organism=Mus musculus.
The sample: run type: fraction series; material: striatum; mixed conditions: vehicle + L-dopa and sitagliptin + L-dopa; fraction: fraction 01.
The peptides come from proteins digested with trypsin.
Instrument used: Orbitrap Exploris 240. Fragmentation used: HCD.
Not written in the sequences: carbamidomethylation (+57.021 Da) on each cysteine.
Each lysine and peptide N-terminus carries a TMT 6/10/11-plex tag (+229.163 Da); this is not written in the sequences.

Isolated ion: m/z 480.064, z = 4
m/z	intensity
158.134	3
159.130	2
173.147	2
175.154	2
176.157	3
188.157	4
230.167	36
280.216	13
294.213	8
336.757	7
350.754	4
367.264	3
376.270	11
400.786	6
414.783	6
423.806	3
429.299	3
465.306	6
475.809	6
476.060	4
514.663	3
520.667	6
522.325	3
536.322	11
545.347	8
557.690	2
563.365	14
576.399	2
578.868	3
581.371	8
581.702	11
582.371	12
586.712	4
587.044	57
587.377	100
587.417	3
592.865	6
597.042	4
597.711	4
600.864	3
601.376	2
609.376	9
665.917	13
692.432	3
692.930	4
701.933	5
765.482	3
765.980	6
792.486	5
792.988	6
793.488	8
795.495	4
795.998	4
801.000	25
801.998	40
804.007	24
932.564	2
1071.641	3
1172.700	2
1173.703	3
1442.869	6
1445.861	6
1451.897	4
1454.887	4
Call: KLQENLKK
Assignment confidence: 99%
Formula: C76[13C]16H161N17[15N]4O21; Calculated monoisotopic mass: 1916.2594 Da; Matched intensity: 24%; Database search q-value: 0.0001; Order not shown by the fragments: E4-N5
Interpreted peaks:
158.134	3	unassigned
159.130	2	unassigned
173.147	2	unassigned
175.154	2	unassigned
176.157	3	unassigned
188.157	4	unassigned
230.167	36	whole tag
280.216	13	unassigned
294.213	8	b1++
336.757	7	unassigned
350.754	4	b2++
367.264	3	y2++
376.270	11	y1
400.786	6	unassigned
414.783	6	b3++
423.806	3	y3++
429.299	3	unassigned
465.306	6	unassigned
475.809	6	precursor-NH3++++
476.060	4	precursor-NH3++++ 13C
514.663	3	b7+++
520.667	6	unassigned
522.325	3	unassigned
536.322	11	b5++
545.347	8	y5++
557.690	2	unassigned
563.365	14	unassigned
576.399	2	unassigned
578.868	3	unassigned
581.371	8	unassigned
581.702	11	unassigned
582.371	12	unassigned
586.712	4	unassigned
587.044	57	unassigned
587.377	100	unassigned
587.417	3	b1
592.865	6	b6++
597.042	4	unassigned
597.711	4	unassigned
600.864	3	y6-NH3++
601.376	2	unassigned
609.376	9	y6++
665.917	13	y7++
692.432	3	unassigned
692.930	4	unassigned
701.933	5	unassigned
765.482	3	unassigned
765.980	6	unassigned
792.486	5	unassigned
792.988	6	unassigned
793.488	8	unassigned
795.495	4	unassigned
795.998	4	unassigned
801.000	25	unassigned
801.998	40	unassigned
804.007	24	unassigned
932.564	2	unassigned
1071.641	3	b5
1172.700	2	unassigned
1173.703	3	unassigned
1442.869	6	unassigned
1445.861	6	unassigned
1451.897	4	unassigned
1454.887	4	unassigned